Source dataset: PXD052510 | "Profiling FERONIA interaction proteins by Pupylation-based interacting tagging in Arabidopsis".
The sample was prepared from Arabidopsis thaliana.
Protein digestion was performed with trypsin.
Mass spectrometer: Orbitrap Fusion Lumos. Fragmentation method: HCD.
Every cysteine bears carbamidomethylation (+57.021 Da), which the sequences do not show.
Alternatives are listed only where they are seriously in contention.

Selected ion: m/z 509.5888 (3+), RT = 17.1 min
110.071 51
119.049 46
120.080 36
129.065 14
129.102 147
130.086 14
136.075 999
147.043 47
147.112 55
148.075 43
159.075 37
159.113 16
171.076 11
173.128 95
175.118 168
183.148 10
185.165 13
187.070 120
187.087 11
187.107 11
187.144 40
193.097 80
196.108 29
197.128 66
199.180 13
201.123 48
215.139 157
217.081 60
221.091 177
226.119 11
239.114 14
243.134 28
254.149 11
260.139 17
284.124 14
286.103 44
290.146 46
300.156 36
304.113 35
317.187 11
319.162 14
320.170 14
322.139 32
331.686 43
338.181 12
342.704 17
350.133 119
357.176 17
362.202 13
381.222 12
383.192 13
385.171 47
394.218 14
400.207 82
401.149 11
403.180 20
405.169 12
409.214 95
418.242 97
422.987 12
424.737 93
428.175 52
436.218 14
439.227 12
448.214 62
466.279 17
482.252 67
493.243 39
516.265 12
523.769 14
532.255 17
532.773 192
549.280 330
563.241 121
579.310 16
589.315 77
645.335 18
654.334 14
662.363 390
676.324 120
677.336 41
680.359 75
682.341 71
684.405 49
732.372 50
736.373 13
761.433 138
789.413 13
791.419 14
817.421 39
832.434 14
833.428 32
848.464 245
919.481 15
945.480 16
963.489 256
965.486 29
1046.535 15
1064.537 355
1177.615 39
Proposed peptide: YGEITDSVIMKDR
Match confidence: 99%
Modified residues: none | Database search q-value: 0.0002
What each peak is:
136.075,Y immonium
662.363,y5+
1064.537,y9+
549.280,y4+
963.489,y8+
848.464,y7+
532.773,y9++
221.091,b2+
175.118,y1+
215.139,int IT
761.433,y6+
187.070,int GE
350.133,b3+
418.242,y3+
424.737,y7++
193.097,a2+
589.315,y10++
682.341,y12++
482.252,y8++
197.128,int IT-H2O
217.081,int TD
290.146,y2+
286.103,int TDS-H2O
331.686,y5++
187.144,int IT-CO
1177.615,y10+
159.075,int GE-CO
300.156,int GEI
304.113,int TDS
322.139,a3+
243.134,int EI
403.180,int TDSV
645.335,y5-NH3+
532.255,y4-NH3+
159.113,int SV-CO
945.480,y8-H2O+
1046.535,y9-H2O+
523.769,y9-H2O++
381.222,y6++
187.107,int SV